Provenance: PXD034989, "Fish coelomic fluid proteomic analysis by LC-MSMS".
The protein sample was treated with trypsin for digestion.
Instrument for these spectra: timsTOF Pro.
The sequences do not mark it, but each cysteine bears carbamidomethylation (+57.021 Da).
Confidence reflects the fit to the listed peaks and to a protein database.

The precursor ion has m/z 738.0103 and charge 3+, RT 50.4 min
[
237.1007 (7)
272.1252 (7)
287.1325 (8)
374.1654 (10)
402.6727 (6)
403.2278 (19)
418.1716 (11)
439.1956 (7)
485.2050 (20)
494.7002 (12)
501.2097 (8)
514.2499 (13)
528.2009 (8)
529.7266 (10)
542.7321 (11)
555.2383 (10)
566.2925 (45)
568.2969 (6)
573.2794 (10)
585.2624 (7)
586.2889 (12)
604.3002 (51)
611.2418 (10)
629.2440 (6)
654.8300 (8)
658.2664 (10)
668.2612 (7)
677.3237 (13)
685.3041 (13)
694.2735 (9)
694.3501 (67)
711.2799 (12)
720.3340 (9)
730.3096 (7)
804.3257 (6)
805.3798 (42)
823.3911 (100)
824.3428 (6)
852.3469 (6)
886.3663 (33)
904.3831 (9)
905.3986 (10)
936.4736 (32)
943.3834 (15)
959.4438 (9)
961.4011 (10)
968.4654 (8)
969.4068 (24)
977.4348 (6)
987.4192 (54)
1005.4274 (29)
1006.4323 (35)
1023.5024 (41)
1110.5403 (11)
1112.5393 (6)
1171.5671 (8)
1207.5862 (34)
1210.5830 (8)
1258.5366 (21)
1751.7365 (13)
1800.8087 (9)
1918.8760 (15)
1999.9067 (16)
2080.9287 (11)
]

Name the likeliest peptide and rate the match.
FQTSHSDTTPSSLEQYVER
Match confidence: 0.99
Also possible: none

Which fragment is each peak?
* 403.2278 = y3
* 566.2925 = y4
* 694.3501 = y5
* 823.3911 = y6
* 936.4736 = y7
* 1023.5024 = y8
* 1110.5403 = y9
* 1207.5862 = y10
* 604.3002 = y10^2+
* 654.8300 = y11^2+
* 904.3831 = b8
* 1005.4274 = b9
* 905.3986 = b16^2+
* 287.1325 = y2-NH3
* 677.3237 = y5-NH3
* 805.3798 = y6-H2O
* 1918.8760 = y17-H2O
* 886.3663 = b8-H2O
* 987.4192 = b9-H2O
* 494.7002 = b9-NH3^2+
* 542.7321 = b10-H2O^2+
* 1258.5366 = b12-H2O
* 977.4348 = a9
* 272.1252 = int. PSS
* 514.2499 = int. PSSLE
* 1006.4323 = b9 isotope